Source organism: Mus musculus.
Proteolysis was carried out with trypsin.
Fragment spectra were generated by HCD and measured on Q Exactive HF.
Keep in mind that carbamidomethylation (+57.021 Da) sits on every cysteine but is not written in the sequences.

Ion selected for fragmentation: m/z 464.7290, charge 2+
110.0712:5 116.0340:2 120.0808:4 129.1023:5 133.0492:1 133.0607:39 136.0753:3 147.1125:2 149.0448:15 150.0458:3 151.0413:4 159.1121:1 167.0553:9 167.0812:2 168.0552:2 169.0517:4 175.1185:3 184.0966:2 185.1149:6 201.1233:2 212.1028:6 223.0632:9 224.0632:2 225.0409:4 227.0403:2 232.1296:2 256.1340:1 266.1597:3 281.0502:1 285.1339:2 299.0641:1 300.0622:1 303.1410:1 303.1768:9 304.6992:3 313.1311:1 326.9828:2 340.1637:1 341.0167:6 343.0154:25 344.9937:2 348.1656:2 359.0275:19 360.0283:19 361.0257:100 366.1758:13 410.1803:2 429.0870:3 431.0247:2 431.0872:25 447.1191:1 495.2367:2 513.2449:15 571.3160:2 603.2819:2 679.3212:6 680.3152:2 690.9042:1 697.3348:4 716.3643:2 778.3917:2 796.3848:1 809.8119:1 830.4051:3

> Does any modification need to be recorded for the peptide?
Yes. Reportable: succinylation on K1.

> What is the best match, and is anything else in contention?
K[Succinyl]HFPSVN
Posterior probability: 90%

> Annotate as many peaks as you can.
| m/z | ion |
|---|---|
| 110.0712 | imm. H |
| 116.0340 | y1-NH3 |
| 120.0808 | imm. F |
| 133.0607 | y1 |
| 201.1233 | a1 |
| 232.1296 | y2 |
| 340.1637 | b5-H2O²⁺ |
| 348.1656 | b2-H2O |
| 366.1758 | b2 |
| 495.2367 | b3-H2O |
| 513.2449 | b3 |
| 679.3212 | b5-H2O |
| 680.3152 | b5-NH3 |
| 697.3348 | b5 |
| 778.3917 | b6-H2O |
| 796.3848 | b6 |

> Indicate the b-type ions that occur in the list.
b2, b3, b5 and b6.

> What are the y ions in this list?
y1 and y2.

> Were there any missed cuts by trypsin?
The peptide contains none.